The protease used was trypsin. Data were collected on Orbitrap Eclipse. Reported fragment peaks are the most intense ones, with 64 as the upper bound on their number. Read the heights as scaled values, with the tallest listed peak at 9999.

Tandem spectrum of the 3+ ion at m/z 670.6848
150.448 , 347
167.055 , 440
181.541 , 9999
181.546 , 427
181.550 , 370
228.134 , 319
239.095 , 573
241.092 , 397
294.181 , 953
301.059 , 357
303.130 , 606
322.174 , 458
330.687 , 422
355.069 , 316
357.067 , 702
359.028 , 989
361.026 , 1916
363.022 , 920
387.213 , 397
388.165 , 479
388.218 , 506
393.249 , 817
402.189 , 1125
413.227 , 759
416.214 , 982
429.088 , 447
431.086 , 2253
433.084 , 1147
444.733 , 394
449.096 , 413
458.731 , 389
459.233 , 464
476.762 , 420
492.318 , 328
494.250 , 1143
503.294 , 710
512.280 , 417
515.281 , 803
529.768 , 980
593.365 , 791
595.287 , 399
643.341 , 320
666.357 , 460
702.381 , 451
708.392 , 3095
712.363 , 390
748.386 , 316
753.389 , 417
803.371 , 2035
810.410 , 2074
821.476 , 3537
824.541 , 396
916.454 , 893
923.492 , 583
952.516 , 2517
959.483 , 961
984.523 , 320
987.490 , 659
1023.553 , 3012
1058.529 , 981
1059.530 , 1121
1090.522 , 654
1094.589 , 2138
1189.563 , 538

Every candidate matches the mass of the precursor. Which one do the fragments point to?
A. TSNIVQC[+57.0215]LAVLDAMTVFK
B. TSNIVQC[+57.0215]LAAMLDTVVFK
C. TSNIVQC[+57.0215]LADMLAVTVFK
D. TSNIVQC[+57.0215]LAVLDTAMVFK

It is B, TSNIVQC[+57.0215]LAAMLDTVVFK. Matched b and y ions per candidate: 13 for A, 21 for B, 14 for C and 13 for D.

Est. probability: 0.99
Matched peaks: y7 = 821.476, y6 = 708.392, y9 = 1023.553, y8 = 952.516, y10 = 1094.589, b7 = 803.371, b10 isotope = 1059.530, b4 = 416.214, b10 = 1058.529, y2 = 294.181, b8 = 916.454, y3 = 393.249, b5 = 515.281, y5 = 593.365, b9 = 987.490, b3 = 303.130, b11 = 1189.563, a4 = 388.218, int(VQC[+57.0215]) = 388.165, y8^2 = 476.762, y9^2 = 512.280, y4 = 492.318, b6 = 643.341, int(NI) = 228.134, y13^2 = 748.386